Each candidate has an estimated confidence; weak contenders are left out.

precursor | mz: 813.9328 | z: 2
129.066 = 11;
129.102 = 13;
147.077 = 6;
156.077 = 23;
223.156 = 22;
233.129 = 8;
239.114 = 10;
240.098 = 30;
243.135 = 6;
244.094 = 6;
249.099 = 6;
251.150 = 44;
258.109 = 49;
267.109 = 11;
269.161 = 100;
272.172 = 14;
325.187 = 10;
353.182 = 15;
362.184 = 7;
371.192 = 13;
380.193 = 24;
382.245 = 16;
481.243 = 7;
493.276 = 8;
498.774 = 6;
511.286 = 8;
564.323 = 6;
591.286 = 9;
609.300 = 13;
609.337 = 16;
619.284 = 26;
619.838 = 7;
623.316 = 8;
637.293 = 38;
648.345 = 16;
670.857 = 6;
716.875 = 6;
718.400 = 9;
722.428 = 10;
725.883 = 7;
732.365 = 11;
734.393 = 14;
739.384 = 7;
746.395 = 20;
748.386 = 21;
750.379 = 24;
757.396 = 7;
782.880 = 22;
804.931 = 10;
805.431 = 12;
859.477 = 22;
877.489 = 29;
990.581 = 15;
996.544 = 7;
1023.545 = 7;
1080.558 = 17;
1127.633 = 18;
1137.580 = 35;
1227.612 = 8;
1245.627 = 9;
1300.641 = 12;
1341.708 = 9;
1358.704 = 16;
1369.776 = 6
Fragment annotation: 239.114 internal TH; 240.098 b2-H2O; 243.135 internal LE; 249.099 internal EH-H2O; 251.150 y2-H2O; 258.109 b2; 267.109 internal EH; 269.161 y2; 353.182 b3-H2O; 362.184 internal LEH-H2O; 371.192 b3; 380.193 internal LEH; 382.245 y3; 481.243 internal THEL; 493.276 y4-H2O; 511.286 y4; 564.323 y9^2; 609.300 a5; 619.284 b5-H2O; 619.838 y10-H2O^2; 623.316 b10^2; 637.293 b5; 648.345 y5; 670.857 b11-H2O^2; 732.365 b6-H2O; 739.384 b12-H2O^2; 748.386 b12^2; 750.379 b6; 804.931 prec-H2O^2; 805.431 prec-H2O^2 13C; 859.477 y7-H2O; 877.489 y7; 990.581 y8; 1127.633 y9; 1227.612 b10-H2O; 1245.627 b10; 1358.704 b11
Ranking:
* EQLEHIKTHELHL	0.99
PTMs: none; Molecular formula: C72H115N21O22; Theoretical neutral mass: 1625.8526 Da; Mass error: -0.9 ppm; Protein: Tyrosine-protein kinase CSK (CSK, P41240); Taxon: Homo sapiens; Stretches of unproven order: E1-Q2, K7-T8

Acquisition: The specimen is from Homo sapiens. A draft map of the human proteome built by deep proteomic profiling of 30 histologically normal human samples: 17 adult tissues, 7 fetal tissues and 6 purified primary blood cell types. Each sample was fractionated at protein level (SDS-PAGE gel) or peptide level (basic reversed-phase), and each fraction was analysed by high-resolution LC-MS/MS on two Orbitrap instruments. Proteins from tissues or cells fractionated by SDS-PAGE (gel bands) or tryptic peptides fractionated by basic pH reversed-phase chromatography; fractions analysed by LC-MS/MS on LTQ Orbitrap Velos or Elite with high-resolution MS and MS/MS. Conditions of this sample: clinical group: histologically normal; time: fetal; material: ovary; extract: basic reversed-phase peptide fractionation; method: basic reversed-phase fractionation, LTQ Orbitrap Elite; fraction: 03. Method used for fragmentation: HCD.